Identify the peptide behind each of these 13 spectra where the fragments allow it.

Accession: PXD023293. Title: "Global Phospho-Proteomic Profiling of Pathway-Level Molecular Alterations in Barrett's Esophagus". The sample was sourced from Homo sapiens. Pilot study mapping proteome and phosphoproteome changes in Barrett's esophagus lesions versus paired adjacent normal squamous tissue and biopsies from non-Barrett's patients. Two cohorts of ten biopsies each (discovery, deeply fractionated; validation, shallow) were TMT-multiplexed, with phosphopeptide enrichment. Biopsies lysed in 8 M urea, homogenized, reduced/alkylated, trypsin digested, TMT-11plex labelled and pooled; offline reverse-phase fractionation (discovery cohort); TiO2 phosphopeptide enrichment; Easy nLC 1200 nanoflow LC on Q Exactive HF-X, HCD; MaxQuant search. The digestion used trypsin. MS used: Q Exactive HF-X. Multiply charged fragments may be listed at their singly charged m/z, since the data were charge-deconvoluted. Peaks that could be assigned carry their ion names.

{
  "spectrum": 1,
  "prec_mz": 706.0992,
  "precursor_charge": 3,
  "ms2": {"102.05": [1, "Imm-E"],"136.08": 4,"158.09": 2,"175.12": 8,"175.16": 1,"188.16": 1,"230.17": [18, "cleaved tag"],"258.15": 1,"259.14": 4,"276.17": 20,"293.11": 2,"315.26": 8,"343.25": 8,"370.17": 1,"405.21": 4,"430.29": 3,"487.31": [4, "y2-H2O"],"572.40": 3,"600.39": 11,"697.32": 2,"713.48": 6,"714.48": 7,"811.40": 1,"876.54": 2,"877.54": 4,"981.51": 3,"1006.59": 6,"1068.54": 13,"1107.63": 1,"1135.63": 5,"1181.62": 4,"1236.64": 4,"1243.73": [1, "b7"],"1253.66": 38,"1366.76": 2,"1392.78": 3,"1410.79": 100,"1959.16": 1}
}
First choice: (tmt)-VVK(tmt)EEEAIALAEK(tmt)
Estimated probability: 0.60
Next best: (tmt)-SSALHTK(tmt)GK(tmt)IETR at M+1, probability 0.20
The evidence is split between these peptides.
Precursor neutral mass: 2115.276 Da

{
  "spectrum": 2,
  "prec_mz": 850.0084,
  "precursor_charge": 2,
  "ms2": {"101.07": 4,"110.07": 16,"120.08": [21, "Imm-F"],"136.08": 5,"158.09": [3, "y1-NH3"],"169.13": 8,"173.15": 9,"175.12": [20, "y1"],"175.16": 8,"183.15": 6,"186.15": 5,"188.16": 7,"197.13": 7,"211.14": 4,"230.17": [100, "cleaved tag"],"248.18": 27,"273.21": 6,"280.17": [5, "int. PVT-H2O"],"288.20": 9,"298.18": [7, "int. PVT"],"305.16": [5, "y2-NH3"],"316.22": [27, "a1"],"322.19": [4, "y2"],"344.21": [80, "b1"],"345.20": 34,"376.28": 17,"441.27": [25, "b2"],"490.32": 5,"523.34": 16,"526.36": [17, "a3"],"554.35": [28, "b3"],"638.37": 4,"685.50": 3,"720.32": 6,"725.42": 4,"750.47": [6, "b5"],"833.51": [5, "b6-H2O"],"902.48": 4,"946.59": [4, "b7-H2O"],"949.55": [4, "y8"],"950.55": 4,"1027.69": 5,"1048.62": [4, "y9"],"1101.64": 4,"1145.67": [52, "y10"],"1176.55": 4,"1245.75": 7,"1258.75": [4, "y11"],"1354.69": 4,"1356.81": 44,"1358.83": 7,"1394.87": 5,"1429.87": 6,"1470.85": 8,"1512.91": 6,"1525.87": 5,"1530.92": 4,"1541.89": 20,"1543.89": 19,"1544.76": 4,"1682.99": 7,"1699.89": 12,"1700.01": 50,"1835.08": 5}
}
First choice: (tmt)-NPLPVTLTNVVFR
Estimated probability: 0.99
Modifications: a TMT 6/10/11-plex tag on the N-terminus; Matched intensity: 49%; Taxon: Homo sapiens; Precursor neutral mass: 1698.002 Da

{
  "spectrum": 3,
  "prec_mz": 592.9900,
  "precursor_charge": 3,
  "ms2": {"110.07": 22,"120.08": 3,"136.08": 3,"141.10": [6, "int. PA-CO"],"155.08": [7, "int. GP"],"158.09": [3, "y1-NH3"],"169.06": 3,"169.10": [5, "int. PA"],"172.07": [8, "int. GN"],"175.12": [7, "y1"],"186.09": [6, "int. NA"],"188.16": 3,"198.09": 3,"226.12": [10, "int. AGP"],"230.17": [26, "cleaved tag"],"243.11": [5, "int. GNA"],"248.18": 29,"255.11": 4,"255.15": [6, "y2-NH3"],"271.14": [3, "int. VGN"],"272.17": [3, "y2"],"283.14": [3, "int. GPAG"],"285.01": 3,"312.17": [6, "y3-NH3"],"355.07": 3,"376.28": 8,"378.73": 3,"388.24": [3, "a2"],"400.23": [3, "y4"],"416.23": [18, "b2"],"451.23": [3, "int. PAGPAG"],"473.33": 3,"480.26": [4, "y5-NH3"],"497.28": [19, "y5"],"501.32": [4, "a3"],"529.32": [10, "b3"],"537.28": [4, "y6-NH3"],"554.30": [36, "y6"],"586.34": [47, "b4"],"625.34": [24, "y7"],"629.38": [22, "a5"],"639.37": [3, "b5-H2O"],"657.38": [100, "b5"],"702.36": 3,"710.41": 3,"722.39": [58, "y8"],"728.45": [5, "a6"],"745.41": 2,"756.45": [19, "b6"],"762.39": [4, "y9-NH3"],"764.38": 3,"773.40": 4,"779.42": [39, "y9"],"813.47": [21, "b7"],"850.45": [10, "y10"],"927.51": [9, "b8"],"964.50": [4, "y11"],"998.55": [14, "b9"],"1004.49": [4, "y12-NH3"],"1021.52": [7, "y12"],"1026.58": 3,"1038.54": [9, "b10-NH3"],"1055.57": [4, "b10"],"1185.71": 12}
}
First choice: (tmt)-GEIGAVGNAGPAGPAGPR
Estimated probability: 0.99
Modifications: a TMT 6/10/11-plex tag on the N-terminus; Matched intensity: 84%; Taxon: Homo sapiens; Precursor neutral mass: 1775.948 Da

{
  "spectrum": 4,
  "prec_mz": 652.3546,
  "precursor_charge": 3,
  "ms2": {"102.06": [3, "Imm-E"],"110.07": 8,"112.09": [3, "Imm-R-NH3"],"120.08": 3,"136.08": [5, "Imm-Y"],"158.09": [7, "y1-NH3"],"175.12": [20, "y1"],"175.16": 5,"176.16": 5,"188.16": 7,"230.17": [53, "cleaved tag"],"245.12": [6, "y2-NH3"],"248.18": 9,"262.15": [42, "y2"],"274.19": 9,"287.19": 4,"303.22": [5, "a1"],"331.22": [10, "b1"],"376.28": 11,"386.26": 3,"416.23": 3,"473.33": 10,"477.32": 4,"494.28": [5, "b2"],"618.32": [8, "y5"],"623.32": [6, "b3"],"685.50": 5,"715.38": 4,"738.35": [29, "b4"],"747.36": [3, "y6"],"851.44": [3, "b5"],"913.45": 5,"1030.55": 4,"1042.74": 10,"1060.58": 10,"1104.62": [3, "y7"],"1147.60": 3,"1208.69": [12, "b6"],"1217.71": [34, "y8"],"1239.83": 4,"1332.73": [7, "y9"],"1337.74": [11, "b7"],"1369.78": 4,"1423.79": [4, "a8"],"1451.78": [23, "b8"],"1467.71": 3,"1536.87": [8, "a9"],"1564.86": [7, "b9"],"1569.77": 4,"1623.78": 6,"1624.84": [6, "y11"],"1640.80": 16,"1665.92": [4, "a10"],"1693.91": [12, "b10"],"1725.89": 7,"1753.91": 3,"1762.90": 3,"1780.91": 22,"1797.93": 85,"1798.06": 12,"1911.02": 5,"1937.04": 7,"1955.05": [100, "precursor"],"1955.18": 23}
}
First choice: (tmt)-TYEDIK(tmt)ENLESR
Estimated probability: 0.99
Modifications: a TMT 6/10/11-plex tag on the N-terminus and a TMT 6/10/11-plex tag on K6; Matched intensity: 57%; Taxon: Homo sapiens; Precursor neutral mass: 1954.042 Da

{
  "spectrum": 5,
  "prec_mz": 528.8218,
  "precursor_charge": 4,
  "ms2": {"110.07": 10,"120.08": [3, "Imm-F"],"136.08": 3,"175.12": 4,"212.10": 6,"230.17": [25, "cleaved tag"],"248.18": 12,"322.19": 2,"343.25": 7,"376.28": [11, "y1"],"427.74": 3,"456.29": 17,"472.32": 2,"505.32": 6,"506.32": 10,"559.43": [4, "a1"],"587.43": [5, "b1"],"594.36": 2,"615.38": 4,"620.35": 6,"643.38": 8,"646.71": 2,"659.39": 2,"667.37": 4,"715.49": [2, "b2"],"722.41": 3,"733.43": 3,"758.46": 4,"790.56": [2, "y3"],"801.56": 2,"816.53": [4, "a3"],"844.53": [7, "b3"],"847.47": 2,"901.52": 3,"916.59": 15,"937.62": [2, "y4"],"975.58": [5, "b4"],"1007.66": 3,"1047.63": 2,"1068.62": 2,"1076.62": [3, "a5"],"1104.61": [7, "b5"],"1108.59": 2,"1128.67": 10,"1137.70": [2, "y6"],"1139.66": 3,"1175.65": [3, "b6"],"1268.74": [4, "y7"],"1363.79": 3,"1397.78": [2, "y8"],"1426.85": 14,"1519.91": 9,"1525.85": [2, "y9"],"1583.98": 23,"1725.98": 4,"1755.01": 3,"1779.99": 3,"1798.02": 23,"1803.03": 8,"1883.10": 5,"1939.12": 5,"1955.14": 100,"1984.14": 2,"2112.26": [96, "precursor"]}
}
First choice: (tmt)-K(tmt)QEMEAFGK(tmt)K(tmt)
Estimated probability: 0.90
Modifications: a TMT 6/10/11-plex tag on the N-terminus, a TMT 6/10/11-plex tag on K1, a TMT 6/10/11-plex tag on K9 and a TMT 6/10/11-plex tag on K10; Matched intensity: 34%; Taxon: Homo sapiens; Precursor neutral mass: 2111.258 Da

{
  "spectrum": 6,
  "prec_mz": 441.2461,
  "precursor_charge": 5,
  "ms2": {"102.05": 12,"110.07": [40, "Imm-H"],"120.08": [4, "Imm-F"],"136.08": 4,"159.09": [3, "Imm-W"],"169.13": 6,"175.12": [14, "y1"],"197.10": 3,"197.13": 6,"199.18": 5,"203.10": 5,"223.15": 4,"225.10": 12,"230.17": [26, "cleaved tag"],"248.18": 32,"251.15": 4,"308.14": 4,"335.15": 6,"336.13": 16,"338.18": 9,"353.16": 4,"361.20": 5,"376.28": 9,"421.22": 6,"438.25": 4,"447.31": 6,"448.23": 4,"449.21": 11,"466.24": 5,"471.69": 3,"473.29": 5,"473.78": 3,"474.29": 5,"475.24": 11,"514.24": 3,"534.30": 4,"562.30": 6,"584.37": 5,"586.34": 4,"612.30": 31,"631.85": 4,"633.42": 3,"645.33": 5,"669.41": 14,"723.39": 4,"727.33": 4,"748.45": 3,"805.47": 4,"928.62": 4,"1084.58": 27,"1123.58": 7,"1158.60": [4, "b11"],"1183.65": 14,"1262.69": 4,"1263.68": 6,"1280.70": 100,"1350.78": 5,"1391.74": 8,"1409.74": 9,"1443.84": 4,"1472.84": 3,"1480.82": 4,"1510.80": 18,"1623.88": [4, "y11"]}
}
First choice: (ac)-GAPTLPPAWQPFLK(tmt)DHR
Estimated probability: 0.60
Precursor neutral mass: 2201.194 Da

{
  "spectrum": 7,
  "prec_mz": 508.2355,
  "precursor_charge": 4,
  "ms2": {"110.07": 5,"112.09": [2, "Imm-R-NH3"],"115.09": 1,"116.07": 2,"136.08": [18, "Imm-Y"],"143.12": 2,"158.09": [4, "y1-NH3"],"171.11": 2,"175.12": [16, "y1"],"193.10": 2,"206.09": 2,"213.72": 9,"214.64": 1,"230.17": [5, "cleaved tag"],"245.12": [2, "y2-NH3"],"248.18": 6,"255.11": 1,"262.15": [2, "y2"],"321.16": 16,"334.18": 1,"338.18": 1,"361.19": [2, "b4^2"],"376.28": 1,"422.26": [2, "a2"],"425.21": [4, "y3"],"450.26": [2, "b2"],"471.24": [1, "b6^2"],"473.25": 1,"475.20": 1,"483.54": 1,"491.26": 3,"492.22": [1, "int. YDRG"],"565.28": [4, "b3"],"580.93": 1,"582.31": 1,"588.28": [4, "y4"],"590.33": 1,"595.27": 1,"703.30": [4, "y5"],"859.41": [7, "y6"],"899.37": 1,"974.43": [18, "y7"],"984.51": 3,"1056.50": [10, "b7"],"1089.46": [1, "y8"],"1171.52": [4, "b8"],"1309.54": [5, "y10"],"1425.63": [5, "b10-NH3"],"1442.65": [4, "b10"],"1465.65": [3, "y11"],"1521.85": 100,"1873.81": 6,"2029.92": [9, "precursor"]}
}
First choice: (tmt)-GYDRGYDDRDYYSR
Estimated probability: 0.99
Modifications: a TMT 6/10/11-plex tag on the N-terminus; Matched intensity: 45%; Taxon: Homo sapiens; Precursor neutral mass: 2028.913 Da

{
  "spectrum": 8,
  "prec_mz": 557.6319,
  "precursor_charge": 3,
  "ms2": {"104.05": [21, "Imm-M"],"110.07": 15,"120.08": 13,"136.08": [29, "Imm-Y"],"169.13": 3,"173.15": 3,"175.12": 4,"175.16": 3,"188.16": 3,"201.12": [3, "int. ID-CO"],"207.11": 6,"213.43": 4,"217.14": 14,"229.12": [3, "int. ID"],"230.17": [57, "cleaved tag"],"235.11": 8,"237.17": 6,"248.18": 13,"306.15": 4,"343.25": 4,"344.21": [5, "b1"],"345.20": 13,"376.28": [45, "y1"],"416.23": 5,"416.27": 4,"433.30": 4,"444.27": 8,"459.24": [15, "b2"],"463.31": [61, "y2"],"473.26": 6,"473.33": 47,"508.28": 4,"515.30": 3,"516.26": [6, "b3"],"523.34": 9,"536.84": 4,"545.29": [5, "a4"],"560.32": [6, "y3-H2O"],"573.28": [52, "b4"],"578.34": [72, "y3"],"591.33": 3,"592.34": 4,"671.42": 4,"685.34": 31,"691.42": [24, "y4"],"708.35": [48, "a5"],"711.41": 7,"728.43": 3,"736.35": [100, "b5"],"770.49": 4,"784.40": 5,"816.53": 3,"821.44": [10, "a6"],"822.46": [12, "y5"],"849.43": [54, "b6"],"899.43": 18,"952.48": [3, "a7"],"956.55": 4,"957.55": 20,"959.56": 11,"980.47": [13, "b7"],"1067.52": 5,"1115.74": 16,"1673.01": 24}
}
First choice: (tmt)-NDGGYLMIDSK(tmt)
Estimated probability: 0.99
Modifications: a TMT 6/10/11-plex tag on the N-terminus and a TMT 6/10/11-plex tag on K11; Matched intensity: 63%; Taxon: Homo sapiens; Precursor neutral mass: 1669.874 Da

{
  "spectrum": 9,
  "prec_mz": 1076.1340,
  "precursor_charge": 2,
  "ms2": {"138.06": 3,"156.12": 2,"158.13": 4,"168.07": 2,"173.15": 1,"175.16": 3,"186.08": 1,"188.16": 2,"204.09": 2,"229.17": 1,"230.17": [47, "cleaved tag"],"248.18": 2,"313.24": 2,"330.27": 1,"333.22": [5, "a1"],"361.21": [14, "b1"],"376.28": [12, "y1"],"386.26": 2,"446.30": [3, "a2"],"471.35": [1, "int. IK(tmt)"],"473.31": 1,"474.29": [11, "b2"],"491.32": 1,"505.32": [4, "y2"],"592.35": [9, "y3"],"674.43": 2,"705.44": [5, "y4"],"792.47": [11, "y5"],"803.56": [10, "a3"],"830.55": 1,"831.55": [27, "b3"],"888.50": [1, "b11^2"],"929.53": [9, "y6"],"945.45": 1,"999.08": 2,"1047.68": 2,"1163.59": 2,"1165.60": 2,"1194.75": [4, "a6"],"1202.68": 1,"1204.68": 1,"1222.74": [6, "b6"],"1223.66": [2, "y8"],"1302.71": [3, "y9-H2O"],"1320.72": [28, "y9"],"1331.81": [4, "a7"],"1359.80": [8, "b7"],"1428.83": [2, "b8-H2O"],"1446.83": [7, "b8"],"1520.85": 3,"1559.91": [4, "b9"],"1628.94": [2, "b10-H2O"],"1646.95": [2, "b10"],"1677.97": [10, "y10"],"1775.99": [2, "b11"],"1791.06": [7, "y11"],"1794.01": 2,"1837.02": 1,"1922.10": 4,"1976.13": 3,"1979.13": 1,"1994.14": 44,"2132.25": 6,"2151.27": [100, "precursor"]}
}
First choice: (tmt)-MIK(tmt)PFFHSLSEK(tmt)
Estimated probability: 0.99
Modifications: a TMT 6/10/11-plex tag on the N-terminus, a TMT 6/10/11-plex tag on K3 and a TMT 6/10/11-plex tag on K12; Matched intensity: 76%; Taxon: Homo sapiens; Precursor neutral mass: 2150.253 Da

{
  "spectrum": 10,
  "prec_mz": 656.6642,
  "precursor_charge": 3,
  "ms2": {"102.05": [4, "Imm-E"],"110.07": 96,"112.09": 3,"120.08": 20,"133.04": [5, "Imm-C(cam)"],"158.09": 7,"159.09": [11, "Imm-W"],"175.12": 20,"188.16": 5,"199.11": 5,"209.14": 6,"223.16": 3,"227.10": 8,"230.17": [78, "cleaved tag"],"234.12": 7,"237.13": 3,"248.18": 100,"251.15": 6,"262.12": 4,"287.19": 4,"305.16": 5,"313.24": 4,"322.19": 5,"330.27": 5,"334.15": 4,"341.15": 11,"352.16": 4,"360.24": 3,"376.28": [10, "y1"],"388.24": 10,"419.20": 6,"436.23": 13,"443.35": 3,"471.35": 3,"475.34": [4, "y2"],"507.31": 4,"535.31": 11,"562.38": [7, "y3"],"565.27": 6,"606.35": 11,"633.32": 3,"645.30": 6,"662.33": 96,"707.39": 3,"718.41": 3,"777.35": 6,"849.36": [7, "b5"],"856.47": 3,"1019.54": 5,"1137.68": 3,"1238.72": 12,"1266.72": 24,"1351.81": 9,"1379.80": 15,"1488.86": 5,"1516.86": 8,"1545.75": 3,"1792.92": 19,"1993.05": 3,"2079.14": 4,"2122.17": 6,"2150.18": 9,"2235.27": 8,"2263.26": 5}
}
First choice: (tmt)-SQEC(cam)DWEEISVK(tmt)
Estimated probability: 0.90
Modifications: a TMT 6/10/11-plex tag on the N-terminus, carbamidomethylation on C4 and a TMT 6/10/11-plex tag on K12; Matched intensity: 16%; Taxon: Homo sapiens; Precursor neutral mass: 1966.971 Da

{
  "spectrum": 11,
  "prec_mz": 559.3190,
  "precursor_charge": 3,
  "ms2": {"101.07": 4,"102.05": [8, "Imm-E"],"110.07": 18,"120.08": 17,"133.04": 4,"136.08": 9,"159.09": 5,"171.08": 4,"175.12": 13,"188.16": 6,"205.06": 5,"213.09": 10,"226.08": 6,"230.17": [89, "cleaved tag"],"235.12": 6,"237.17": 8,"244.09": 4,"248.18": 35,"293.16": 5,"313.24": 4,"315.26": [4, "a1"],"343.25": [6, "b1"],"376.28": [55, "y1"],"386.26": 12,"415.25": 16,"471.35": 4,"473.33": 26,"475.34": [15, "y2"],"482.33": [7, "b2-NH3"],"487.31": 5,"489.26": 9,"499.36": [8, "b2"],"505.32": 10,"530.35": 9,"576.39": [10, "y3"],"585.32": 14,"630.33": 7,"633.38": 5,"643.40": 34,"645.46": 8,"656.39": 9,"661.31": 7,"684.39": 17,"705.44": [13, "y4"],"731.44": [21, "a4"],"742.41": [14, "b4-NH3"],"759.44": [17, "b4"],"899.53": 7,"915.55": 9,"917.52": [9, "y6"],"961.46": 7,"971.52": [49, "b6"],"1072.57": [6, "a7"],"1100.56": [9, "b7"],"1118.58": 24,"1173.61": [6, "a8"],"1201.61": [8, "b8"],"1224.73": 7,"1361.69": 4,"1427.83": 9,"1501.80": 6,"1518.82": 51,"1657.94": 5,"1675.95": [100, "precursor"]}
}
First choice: (tmt)-IRMEPDETVK(tmt)
Estimated probability: 0.99
Modifications: a TMT 6/10/11-plex tag on the N-terminus and a TMT 6/10/11-plex tag on K10; Matched intensity: 48%; Taxon: Homo sapiens; Precursor neutral mass: 1674.935 Da

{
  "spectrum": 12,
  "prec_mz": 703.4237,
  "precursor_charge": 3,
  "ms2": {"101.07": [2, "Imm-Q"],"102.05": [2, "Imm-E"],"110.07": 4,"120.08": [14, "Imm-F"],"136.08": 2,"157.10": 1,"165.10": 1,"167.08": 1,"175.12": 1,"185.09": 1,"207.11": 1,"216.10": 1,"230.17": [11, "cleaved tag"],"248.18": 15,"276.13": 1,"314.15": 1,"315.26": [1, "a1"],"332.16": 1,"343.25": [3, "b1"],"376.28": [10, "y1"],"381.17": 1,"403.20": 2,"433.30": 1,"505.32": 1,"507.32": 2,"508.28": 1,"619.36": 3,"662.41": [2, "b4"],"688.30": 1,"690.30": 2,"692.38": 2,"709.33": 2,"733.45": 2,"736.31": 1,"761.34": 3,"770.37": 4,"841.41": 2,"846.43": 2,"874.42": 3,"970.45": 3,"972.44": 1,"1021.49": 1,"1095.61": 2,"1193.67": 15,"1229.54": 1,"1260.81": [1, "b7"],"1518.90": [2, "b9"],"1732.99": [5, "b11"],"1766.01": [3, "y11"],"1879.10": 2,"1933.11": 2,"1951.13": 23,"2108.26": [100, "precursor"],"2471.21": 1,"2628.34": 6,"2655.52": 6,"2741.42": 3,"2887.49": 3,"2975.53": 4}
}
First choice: (tmt)-LTFAQLK(tmt)EEVDK(tmt)
Estimated probability: 0.90
Modifications: a TMT 6/10/11-plex tag on the N-terminus, a TMT 6/10/11-plex tag on K7 and a TMT 6/10/11-plex tag on K12; Matched intensity: 52%; Taxon: Homo sapiens; Precursor neutral mass: 2107.249 Da

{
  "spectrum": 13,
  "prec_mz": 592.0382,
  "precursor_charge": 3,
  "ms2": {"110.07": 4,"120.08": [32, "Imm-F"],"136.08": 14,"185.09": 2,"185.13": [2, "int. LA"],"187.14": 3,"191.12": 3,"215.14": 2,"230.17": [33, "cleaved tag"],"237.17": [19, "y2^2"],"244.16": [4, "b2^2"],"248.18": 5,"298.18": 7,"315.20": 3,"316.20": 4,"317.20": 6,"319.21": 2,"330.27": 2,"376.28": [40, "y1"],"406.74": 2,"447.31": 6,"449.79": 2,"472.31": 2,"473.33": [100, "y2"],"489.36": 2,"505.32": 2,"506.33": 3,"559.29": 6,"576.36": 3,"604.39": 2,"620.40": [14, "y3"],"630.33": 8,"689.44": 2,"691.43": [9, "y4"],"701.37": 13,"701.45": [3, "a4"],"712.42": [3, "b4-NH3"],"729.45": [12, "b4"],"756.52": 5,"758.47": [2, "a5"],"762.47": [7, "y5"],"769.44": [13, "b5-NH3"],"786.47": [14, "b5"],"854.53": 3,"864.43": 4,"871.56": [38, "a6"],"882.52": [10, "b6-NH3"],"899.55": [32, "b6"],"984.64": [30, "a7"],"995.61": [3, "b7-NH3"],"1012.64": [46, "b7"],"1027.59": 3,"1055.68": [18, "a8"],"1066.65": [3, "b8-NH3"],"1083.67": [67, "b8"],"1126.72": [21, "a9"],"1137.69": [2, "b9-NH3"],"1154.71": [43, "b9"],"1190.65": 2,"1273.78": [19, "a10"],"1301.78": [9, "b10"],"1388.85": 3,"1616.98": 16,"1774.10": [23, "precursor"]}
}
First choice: (tmt)-TRIEGLLAAFPK(tmt)
Estimated probability: 0.99
Modifications: a TMT 6/10/11-plex tag on the N-terminus and a TMT 6/10/11-plex tag on K12; Matched intensity: 82%; Taxon: Homo sapiens; Precursor neutral mass: 1773.093 Da